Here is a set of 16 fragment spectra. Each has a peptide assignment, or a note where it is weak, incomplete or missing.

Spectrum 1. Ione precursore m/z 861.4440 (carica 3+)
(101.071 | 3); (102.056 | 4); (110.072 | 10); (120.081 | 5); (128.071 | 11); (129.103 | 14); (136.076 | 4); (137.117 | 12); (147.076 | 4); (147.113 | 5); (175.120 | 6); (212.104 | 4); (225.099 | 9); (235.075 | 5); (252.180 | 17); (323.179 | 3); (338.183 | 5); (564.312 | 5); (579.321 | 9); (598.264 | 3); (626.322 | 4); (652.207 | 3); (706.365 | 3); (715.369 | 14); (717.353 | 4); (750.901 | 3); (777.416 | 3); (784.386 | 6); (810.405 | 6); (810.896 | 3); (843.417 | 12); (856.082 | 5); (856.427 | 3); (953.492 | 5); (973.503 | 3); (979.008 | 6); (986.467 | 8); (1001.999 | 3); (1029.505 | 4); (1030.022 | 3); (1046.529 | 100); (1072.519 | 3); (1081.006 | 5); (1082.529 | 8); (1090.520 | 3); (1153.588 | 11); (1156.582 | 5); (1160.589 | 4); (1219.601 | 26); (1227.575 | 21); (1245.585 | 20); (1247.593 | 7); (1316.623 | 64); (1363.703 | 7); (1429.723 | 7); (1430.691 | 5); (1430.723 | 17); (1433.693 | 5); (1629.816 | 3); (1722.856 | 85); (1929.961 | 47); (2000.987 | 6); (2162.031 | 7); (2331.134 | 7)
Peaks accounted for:
imm(E)	102.056
imm(H)	110.072
y1-18	137.117
y2	252.180
b3	323.179
y5	579.321
b6	626.322
y13-18^2+	706.365
y13^2+	715.369
b14^2+	750.901
y9	953.492
y18^2+	979.008
y10	1082.529
b11	1153.588
y11	1219.601
b13	1363.703
y13	1429.723
b15	1629.816
b22	2331.134
Sequence: K[+8.0142]ADTTTPTTIDPIHESSSLPTEPK[+8.0142] (0.90)
Calculated mass: 2581.3094 Da
Precursor error: +0.3 ppm
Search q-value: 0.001
Source protein: Bromodomain containing 4 (BRD4, A0A8V0XER3)
Organism: Gallus gallus

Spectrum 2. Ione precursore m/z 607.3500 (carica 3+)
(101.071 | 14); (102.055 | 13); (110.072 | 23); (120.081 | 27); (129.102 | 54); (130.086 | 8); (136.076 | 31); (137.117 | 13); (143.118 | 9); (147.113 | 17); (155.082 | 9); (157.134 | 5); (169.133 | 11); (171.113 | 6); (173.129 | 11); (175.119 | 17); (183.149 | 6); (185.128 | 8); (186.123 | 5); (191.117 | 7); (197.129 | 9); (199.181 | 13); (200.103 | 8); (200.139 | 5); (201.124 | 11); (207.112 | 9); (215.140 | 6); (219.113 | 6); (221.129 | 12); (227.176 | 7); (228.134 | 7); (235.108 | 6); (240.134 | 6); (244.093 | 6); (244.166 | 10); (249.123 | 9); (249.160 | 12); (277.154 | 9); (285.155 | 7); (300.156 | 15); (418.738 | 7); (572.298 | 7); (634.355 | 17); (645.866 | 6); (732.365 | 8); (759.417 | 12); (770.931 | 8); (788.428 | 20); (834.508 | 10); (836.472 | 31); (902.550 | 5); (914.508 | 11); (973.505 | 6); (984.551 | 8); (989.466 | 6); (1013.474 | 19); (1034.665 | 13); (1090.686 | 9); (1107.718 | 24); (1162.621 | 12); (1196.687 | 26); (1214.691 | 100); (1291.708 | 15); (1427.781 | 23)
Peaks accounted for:
imm(Q)	101.071
imm(E)	102.055
y1-18	137.117
y8^2+	418.738
b5	634.355
b7	788.428
y8	836.472
b9	984.551
Sequence: R[+10.0083]LPEQPGPVPSLNQAAK[+8.0142] (0.25)

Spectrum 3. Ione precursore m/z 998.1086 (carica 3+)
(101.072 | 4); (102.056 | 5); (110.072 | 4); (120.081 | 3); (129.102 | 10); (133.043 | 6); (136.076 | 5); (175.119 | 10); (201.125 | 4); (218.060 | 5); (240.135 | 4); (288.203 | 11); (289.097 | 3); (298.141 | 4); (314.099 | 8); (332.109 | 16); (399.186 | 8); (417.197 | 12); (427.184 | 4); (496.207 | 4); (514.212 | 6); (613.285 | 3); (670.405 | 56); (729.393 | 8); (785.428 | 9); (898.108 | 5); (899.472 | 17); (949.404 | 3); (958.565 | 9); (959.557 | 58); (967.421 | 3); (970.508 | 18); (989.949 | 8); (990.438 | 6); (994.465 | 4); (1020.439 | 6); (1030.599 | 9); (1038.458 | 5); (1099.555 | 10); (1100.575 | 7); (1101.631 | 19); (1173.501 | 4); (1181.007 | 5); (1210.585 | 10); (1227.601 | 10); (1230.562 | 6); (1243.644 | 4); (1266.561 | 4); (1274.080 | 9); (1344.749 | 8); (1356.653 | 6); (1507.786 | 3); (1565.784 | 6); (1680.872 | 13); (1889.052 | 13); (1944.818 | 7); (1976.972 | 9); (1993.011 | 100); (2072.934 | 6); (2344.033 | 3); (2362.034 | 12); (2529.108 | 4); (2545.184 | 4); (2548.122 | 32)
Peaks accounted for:
imm(Q)	101.072
a1	102.056
imm(C(cam))	133.043
y1	175.119
y2	288.203
b3-18	314.099
b3	332.109
b4-18	427.184
b5-18	514.212
b6-18	613.285
y5	670.405
y6	785.428
y7	899.472
y8	970.508
y9	1099.555
y19^2+	1181.007
y10-17	1210.585
y10	1227.601
y20^2+	1230.562
y21^2+	1274.080
y11	1356.653
y16	1944.818
y17	2072.934
y21-18	2529.108
Sequence: ESDISVC[+57.0215]QKPDC[+57.0215]SEEQEANDPWVLR isolated at M+1 (0.99)
Calculated mass: 2990.3022 Da
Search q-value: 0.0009
Source protein: ATPase family AAA domain-containing protein 2 (ATAD2, A0A8V0XR41)
Organism: Gallus gallus

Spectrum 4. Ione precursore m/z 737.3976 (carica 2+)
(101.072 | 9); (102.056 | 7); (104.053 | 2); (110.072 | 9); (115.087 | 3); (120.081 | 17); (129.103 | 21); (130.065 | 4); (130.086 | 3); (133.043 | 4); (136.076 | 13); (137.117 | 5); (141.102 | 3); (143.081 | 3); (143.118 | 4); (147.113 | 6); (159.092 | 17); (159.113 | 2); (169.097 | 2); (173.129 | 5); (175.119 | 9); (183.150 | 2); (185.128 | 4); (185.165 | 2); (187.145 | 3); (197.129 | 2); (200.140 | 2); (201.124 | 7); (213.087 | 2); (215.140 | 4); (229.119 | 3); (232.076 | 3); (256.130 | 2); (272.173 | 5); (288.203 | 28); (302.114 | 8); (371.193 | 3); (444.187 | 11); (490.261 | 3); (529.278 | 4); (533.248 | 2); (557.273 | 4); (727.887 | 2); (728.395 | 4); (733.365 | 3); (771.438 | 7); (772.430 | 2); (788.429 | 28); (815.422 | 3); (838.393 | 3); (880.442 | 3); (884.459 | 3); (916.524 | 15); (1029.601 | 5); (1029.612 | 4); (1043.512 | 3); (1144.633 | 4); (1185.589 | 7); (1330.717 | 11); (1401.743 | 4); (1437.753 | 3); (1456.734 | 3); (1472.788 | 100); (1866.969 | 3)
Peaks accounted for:
imm(Q)	101.072
a2	115.087
b2	143.081
imm(W)	159.092
y1	175.119
y2	288.203
b4	444.187
y4	490.261
a5	529.278
b5	557.273
precursor-18^2+	727.887
precursor-18^2+ 13C	728.395
y7	788.429
y8	916.524
y9	1029.601
y10	1144.633
b11	1185.589
y11	1330.717
y12	1401.743
precursor	1472.788
Sequence: AAWDLKGQLSDLR isolated at M+1 (0.99)
Calculated mass: 1471.7783 Da
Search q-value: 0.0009

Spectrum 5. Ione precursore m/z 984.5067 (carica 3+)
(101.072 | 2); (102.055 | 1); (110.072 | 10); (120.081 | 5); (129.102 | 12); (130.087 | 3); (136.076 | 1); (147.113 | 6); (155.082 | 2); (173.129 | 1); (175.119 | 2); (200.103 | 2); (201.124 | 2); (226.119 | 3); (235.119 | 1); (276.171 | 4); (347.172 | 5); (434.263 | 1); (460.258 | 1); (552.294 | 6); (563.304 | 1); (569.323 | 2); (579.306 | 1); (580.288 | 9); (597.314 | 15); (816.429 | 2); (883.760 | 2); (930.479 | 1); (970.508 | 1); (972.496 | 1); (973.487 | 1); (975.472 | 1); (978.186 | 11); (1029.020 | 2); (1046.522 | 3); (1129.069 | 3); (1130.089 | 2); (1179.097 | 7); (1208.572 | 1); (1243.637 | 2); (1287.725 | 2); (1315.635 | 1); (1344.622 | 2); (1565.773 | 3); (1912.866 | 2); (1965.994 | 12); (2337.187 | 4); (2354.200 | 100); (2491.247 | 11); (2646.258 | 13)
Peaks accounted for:
a1	101.072
imm(E)	102.055
imm(H)	110.072
imm(F)	120.081
y1-18	129.102
y1-17	130.087
y1	147.113
internal PG	155.082
internal LS-28	173.129
b2	200.103
internal LS	201.124
internal HP	235.119
b3	347.172
y4	434.263
b4	460.258
y5	563.304
a5	569.323
b5-18	579.306
b5-17	580.288
b5	597.314
b10-17	975.472
y22^2+	1129.069
b22^2+	1130.089
y12	1287.725
y23-17	2337.187
y23	2354.200
y24	2491.247
Sequence: QAFLHPGGSPNQLSNDRIGAVVEESTVK isolated at M+1 (0.90)
Calculated mass: 2949.4944 Da
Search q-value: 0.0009
Source protein: Protein RRP5 homolog (PDCD11, A0A8V0ZNQ3)
Organism: Gallus gallus

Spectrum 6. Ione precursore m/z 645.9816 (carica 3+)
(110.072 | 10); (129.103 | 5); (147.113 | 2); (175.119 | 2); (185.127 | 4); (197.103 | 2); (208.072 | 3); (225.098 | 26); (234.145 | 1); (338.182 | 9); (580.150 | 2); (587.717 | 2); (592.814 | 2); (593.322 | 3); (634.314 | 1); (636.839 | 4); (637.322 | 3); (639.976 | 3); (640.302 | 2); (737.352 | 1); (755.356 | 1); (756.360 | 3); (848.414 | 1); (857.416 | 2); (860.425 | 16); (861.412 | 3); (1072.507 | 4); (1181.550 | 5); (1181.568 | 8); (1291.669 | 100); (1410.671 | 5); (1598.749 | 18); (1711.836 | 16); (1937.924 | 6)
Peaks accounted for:
imm(H)	110.072
y1	185.127
a2	197.103
b2	225.098
b3	338.182
precursor-18^3+	639.976
precursor-17^3+	640.302
b8-18	737.352
y15^2+	756.360
y8	860.425
y11	1181.568
y14	1410.671
y16	1598.749
y17	1711.836
Sequence: SHLSTASAPSHPEAGPSHR[+10.0083] (0.90)
Calculated mass: 1934.9223 Da
Precursor error: +0.4 ppm
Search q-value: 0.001

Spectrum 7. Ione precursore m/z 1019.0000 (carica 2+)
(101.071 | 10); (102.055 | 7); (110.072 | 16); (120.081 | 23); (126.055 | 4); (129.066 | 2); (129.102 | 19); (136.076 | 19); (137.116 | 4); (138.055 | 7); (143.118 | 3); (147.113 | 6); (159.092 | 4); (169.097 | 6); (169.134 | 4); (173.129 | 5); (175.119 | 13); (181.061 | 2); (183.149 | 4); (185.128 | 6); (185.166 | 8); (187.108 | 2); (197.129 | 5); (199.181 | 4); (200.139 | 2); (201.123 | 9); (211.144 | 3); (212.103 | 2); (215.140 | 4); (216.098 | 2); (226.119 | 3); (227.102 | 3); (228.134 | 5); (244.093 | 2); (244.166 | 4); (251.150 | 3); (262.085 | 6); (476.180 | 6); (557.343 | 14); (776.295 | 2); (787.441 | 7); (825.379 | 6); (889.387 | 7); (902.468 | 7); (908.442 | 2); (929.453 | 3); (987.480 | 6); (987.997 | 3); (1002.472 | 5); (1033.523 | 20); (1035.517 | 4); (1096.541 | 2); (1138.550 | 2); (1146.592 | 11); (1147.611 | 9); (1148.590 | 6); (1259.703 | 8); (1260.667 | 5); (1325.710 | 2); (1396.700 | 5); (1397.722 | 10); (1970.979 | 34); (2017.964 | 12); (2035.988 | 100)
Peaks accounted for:
imm(H)	110.072
imm(Y)	136.076
y1	175.119
b2	262.085
b4	476.180
y5	557.343
b6	776.295
y7	787.441
b7	889.387
y8	902.468
b8	1002.472
y9	1033.523
y10	1146.592
y11	1259.703
Sequence: NM[+15.9949]VDYHLIMDMVPTIAR isolated at M+2 (0.99)
Calculated mass: 2033.9737 Da
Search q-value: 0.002
Source protein: RNA cytidine acetyltransferase (NAT10, A0A8V1A820)
Organism: Gallus gallus

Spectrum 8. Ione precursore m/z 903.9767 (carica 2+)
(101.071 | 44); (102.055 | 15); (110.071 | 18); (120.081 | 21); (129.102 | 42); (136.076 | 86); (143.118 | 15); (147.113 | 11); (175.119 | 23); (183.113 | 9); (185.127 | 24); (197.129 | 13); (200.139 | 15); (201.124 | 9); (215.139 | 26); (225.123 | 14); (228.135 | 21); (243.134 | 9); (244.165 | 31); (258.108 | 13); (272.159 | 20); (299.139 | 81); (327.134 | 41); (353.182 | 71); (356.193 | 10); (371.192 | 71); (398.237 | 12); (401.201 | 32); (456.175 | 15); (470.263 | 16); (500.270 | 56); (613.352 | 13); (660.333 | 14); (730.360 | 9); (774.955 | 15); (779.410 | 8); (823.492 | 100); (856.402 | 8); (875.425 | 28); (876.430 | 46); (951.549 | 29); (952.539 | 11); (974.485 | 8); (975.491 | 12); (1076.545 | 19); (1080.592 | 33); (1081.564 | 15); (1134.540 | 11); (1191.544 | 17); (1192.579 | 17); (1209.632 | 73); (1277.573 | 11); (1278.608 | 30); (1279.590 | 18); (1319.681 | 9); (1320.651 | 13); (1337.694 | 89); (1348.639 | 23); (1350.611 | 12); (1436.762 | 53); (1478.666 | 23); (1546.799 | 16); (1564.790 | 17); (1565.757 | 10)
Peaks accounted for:
imm(Q)	101.071
a1	102.055
y1	185.127
internal QV-28	200.139
a2	215.139
b2-18	225.123
internal QV	228.135
b2	243.134
internal QE	258.108
y2	272.159
b3-18	353.182
internal QVQ	356.193
b3	371.192
y3	401.201
b4	470.263
y4	500.270
y5	613.352
y7	823.492
b7	856.402
y8	951.549
y9	1080.592
y10	1209.632
y11-18	1319.681
y11	1337.694
y12	1436.762
y13-18	1546.799
Sequence: EIQVQEEQPLIVESR[+10.0083] (0.99)
Calculated mass: 1805.9399 Da
Precursor error: -0.6 ppm
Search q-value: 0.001
Source protein: SON DNA and RNA binding protein (SON, A0A8V0YE42)
Organism: Gallus gallus

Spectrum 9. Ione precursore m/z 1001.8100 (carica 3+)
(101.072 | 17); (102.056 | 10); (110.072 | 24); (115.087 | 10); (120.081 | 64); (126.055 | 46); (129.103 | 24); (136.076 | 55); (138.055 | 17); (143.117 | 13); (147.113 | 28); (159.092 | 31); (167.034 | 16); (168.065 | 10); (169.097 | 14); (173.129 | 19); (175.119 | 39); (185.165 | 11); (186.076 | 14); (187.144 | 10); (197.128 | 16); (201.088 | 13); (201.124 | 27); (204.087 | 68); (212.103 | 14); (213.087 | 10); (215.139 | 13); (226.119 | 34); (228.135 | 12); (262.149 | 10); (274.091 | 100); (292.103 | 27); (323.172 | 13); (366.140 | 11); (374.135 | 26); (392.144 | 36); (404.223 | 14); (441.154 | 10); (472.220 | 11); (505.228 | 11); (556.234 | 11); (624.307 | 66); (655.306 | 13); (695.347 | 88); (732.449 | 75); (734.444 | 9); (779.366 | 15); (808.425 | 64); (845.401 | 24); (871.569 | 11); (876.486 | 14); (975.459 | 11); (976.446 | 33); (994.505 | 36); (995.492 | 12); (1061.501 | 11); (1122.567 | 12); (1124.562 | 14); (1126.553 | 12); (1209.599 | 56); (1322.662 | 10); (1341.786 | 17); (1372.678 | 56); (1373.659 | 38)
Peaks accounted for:
imm(Q)	101.072
a1	102.056
imm(F)	120.081
imm(Y)	136.076
imm(W)	159.092
internal PA	169.097
y1	175.119
internal PN	212.103
y2	262.149
b3-18	374.135
b3	392.144
y4	404.223
internal PATAM	472.220
b4	505.228
internal PNTEN	556.234
y6	624.307
b6-18	655.306
y7	695.347
y8	808.425
b8	845.401
b9	976.446
y9	994.505
y10	1122.567
y11	1209.599
y12	1372.678
Sequence: EFDLPATAMPNTENVYSQWLAGYAASR isolated at M+1 (0.95)
Calculated mass: 3001.3916 Da
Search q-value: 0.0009

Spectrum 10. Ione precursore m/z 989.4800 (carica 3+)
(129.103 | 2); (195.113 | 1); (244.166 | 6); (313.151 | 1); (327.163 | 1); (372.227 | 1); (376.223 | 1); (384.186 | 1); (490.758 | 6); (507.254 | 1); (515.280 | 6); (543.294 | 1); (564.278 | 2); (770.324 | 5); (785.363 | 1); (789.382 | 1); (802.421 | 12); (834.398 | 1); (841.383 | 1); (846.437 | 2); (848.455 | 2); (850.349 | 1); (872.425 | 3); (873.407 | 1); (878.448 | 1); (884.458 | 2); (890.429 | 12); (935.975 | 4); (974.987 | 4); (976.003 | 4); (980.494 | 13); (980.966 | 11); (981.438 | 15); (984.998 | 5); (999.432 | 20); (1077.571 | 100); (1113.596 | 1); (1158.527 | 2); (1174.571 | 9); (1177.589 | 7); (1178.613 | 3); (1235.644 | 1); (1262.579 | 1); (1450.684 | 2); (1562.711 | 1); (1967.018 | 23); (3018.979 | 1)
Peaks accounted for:
y1-18	129.103
internal PP	195.113
y2	244.166
b4	313.151
y4	372.227
b5	384.186
y11^2+	490.758
internal PPPSQ	507.254
internal PPPSQG	564.278
b9	770.324
b10	841.383
y20-17^2+	878.448
y22-18^2+	974.987
b12-18	981.438
b12	999.432
y12	1077.571
y13	1178.613
y14	1235.644
b18	1562.711
y22	1967.018
Sequence: APSGAGEAEAGTPPPSQGPAGTPPPSQGAAGAPK isolated at M+1 (0.90)
Calculated mass: 2964.4213 Da
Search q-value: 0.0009
Source protein: High molecular mass nuclear antigen (O57580)
Organism: Gallus gallus

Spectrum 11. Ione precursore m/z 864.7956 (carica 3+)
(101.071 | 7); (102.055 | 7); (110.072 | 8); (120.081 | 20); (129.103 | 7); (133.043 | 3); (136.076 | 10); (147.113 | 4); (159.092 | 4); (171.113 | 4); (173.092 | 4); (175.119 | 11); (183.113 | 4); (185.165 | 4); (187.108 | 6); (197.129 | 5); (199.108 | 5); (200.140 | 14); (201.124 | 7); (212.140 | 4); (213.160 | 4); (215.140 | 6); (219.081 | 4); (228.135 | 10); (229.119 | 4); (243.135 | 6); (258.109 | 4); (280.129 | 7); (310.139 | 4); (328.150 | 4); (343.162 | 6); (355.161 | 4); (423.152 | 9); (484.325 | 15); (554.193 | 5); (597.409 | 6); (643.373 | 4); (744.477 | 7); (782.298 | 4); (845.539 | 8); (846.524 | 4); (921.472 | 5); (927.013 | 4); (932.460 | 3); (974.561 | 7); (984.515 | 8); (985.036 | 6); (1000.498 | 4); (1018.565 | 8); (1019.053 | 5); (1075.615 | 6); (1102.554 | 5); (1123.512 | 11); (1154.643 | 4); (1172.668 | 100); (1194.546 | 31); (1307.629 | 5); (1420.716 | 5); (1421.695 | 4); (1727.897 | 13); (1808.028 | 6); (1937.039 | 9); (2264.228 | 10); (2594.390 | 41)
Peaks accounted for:
imm(E)	102.055
imm(F)	120.081
imm(Y)	136.076
internal PT-28	171.113
y1	175.119
internal VI-28	185.165
internal PV	197.129
internal PT	199.108
internal LD-28	201.124
internal VI	213.160
internal LD	229.119
a2	280.129
internal PTE-18	310.139
internal PTE	328.150
b3	423.152
y4	484.325
b4	554.193
y5	597.409
y11^2+	643.373
y6	744.477
b6	782.298
y8	974.561
y9	1075.615
b9	1123.512
y10	1172.668
b10	1194.546
b11	1307.629
b12	1420.716
Sequence: [+57.0215]-SYDMLDKVNALLPTETFIPVIR (0.70)

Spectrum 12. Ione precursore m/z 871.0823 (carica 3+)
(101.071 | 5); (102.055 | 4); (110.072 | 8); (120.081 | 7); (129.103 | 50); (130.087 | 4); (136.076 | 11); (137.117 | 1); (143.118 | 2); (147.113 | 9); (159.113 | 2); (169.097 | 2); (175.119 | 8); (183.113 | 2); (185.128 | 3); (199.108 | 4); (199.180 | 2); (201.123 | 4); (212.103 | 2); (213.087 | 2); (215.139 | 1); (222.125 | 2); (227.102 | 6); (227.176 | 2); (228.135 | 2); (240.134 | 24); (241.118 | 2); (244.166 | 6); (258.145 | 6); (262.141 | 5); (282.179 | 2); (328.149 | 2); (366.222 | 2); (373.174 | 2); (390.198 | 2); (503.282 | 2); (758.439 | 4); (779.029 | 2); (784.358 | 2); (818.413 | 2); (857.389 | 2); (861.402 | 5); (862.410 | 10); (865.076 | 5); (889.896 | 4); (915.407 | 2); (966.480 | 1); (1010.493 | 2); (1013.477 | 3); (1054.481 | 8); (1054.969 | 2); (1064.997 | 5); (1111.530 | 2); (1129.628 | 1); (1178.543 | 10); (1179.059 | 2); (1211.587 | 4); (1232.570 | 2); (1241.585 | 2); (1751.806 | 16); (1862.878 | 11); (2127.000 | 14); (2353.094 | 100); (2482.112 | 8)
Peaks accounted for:
imm(Q)	101.071
imm(E)	102.055
y1-18	129.103
y1-17	130.087
imm(Y)	136.076
y1	147.113
b3-18^2+	169.097
internal SL-18	183.113
internal EP-28	199.108
internal SL	201.123
internal EP	227.102
b2-18	240.134
b2-17	241.118
b2	258.145
y2	262.141
internal PET	328.149
y3-17	373.174
y3	390.198
y4	503.282
precursor-17^3+	865.076
b15^2+	889.896
y17^2+	1013.477
b18^2+	1054.481
b21^2+	1232.570
y16	1862.878
y18	2127.000
y20	2353.094
Sequence: KEPETYGTGSREEQWSLEIQDK isolated at M+1 (0.90)
Calculated mass: 2609.2245 Da
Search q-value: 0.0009
Source protein: Zinc finger protein 512 (ZNF512, A0A8V0Y7S3)
Organism: Gallus gallus

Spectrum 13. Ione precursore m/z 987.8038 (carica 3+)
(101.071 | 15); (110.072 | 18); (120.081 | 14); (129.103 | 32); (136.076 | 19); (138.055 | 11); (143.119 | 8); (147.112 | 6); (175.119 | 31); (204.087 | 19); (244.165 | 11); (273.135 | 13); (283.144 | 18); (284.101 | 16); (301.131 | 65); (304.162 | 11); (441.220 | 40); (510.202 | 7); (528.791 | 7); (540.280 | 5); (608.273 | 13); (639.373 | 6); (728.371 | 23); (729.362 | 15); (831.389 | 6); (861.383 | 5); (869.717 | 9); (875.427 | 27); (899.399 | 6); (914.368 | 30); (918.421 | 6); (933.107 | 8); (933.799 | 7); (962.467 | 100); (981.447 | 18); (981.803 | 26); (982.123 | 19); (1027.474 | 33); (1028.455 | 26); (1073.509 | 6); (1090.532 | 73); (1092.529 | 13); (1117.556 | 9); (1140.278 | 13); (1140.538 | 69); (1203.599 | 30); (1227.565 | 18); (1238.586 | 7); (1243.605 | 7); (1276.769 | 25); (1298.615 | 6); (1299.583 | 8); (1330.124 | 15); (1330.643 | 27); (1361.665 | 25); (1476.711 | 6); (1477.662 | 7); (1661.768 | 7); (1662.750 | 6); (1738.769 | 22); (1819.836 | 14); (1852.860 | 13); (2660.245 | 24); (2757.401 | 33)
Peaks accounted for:
imm(Q)	101.071
imm(H)	110.072
imm(F)	120.081
imm(Y)	136.076
y1	175.119
a2	273.135
b2	301.131
y2	304.162
y3	441.220
y4	540.280
y6	728.371
y15^2+	831.389
y7	875.427
b8	914.368
y8	962.467
precursor-17^3+	981.447
b9	1027.474
y9-17	1073.509
y9	1090.532
b10	1140.538
y10	1203.599
b11	1227.565
b12	1298.615
y25^2+	1330.124
y12	1361.665
y13	1476.711
y15	1661.768
b17-18	1738.769
y17	1819.836
b18-17	1852.860
Sequence: YHGQNGEQILSAGQDGTLQSFSTVHER isolated at M+2 (0.99)
Calculated mass: 2958.3856 Da
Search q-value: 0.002

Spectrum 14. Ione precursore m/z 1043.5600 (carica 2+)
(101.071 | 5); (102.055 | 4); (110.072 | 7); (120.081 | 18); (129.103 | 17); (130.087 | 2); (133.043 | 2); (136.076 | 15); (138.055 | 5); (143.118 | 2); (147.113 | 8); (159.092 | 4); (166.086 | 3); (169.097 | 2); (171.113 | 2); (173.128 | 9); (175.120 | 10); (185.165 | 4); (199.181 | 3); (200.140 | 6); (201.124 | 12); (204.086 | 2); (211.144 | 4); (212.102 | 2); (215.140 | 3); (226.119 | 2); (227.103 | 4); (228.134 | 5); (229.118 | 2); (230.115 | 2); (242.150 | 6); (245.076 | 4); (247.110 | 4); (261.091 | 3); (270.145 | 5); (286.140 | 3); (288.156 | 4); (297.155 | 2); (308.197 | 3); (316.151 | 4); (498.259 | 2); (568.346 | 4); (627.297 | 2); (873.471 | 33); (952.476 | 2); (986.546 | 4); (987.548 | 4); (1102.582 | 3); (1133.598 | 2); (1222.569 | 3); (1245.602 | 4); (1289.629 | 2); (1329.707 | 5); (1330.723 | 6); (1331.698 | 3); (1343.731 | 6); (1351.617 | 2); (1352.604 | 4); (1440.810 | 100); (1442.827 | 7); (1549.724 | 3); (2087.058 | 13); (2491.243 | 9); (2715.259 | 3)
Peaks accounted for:
imm(E)	102.055
imm(F)	120.081
y1-18	129.103
y1-17	130.087
y1	147.113
a2	173.128
internal NI-28	200.140
b2	201.124
internal PL	211.144
internal EP	227.103
internal NI	228.134
internal LD	229.118
internal DE	245.076
b3-18	270.145
b3	288.156
internal PPL	308.197
internal SLD	316.151
b5-18	498.259
internal PPLFI	568.346
b6-18	627.297
y8	873.471
y9	986.546
y9 13C	987.548
y10	1133.598
y12	1343.731
y13	1440.810
Sequence: SLSLDEPPLFIPDNISTVK isolated at M+1 (0.90)
Calculated mass: 2084.1041 Da
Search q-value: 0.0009
Source protein: PHD finger protein 3 (PHF3, A0A8V0X5R8)
Organism: Gallus gallus

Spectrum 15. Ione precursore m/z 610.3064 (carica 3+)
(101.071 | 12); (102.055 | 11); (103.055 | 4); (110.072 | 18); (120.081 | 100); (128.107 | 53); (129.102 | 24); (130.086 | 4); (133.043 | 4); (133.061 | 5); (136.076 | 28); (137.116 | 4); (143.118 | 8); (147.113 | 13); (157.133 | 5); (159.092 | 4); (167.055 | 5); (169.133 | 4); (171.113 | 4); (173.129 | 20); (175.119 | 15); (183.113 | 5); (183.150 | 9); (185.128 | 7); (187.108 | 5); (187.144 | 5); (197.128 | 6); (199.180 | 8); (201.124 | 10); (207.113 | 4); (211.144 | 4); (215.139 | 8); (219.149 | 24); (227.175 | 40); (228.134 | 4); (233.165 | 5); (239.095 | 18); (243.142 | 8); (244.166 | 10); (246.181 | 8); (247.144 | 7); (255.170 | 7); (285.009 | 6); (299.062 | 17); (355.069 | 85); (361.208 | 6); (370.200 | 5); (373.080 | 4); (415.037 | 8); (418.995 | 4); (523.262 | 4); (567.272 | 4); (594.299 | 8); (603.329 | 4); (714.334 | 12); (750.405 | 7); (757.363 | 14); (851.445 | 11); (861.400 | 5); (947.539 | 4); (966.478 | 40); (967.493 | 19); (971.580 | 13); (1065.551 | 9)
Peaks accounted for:
imm(H)	110.072
imm(F)	120.081
imm(C(cam))	133.043
imm(Y)	136.076
y1	175.119
y4	523.262
b5	567.272
y5	594.299
b6	714.334
y6	757.363
b7	861.400
y8	967.493
Sequence: HC[+57.0215]LGVFFPLYAYANR isolated at M+1 (0.80)

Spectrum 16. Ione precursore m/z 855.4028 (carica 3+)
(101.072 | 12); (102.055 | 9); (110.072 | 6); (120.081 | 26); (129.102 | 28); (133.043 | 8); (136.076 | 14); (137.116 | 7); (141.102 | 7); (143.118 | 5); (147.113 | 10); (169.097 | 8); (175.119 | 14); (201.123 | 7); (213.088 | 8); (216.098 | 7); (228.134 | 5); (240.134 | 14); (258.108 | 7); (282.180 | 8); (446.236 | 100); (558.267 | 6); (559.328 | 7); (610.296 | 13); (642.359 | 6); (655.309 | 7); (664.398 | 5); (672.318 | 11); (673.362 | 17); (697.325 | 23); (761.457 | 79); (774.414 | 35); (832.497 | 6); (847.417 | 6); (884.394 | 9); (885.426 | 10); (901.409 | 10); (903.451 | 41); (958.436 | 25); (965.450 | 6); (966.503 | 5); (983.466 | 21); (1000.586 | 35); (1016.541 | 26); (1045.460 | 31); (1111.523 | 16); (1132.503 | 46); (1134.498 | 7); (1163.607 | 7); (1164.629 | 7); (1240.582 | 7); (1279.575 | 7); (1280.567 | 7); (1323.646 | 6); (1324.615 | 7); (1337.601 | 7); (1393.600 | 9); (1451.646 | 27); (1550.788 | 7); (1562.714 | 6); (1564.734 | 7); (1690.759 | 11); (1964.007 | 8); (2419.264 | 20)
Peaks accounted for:
imm(Q)	101.072
a1	102.055
imm(F)	120.081
imm(C(cam))	133.043
y1	175.119
y4	446.236
y5	559.328
b6	672.318
y6	673.362
y7	774.414
b8	884.394
y8-18	885.426
y8	903.451
b9-18	965.450
b9	983.466
y9	1016.541
b10	1111.523
y10	1163.607
b11	1240.582
y11	1323.646
y13-18	1562.714
Sequence: EGVKEEPDVQEC[+57.0215]FLETNIPSSR isolated at M+1 (0.99)
Calculated mass: 2562.1908 Da
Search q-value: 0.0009
Source protein: Histone acetyltransferase (KAT6A, A0A8V0Z594)
Organism: Gallus gallus

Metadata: This sample is of Gallus gallus origin. enzyme=trypsin. Instrument of acquisition: LTQ Orbitrap Velos.